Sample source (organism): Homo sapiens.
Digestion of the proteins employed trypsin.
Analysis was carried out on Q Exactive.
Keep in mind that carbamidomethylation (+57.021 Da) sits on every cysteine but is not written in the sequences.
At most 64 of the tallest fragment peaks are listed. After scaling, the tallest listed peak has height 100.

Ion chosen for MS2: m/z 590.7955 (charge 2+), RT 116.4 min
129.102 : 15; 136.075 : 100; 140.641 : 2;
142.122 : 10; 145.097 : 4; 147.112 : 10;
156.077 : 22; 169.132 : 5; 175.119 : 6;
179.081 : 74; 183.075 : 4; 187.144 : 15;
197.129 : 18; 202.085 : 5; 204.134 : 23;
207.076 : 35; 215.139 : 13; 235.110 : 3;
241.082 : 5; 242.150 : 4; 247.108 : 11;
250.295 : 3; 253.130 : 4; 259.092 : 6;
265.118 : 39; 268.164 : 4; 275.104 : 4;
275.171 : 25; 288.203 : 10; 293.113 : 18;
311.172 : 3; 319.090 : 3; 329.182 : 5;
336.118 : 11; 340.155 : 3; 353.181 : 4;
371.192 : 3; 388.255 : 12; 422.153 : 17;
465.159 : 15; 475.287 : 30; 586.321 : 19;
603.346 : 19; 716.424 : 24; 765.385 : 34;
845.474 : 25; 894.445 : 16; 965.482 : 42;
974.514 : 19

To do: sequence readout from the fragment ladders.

Precursor (2+) at m/z 590.7955: neutral mass 1179.576 Da.

Stepping through the y ions from the C-terminus, beginning from water plus a proton (19.018):
y1 147.112: +128.094 = K
y2 204.134: +57.022 = G
y3 275.171: +71.037 = A
y4 388.255: +113.084 = L/I
y5 475.287: +87.032 = S
y6 603.346: +128.059 = Q
y7 716.424: +113.078 = L/I
y8 845.474: +129.050 = E
y9 974.514: +129.040 = E
Subtract the last y ion from the whole peptide (MH+): 206.07 = Y with the terminal +43.01

b series read N-terminus first; origin at a proton (1.007):
b1 207.076: +206.069 = Y with the terminal +43.01
b2 336.118: +129.042 = E
b3 465.159: +129.041 = E

(+43.01)-YEELQSLAGK is the matched peptide, and its calculated mass is 1179.577 Da. Caveat: nothing in these steps tells L from I.

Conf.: fairly confident, 85%
Assigned peaks: 136.075 [imm Y], 179.081 [a1], 207.076 [b1], 475.287 [y5], 845.474 [y8], 275.171 [y3], 716.424 [y7], 204.134 [y2], 974.514 [y9], 586.321 [y6-17], 603.346 [y6], 129.102 [y1-18], 465.159 [b3], 388.255 [y4], 336.118 [b2], 147.112 [y1], 259.092 [internal-EE], 329.182 [internal-LQS], 241.082 [internal-EE-18], 242.150 [internal-LQ], 353.181 [internal-ELQ-18], 311.172 [internal-LQS-18], 371.192 [internal-ELQ]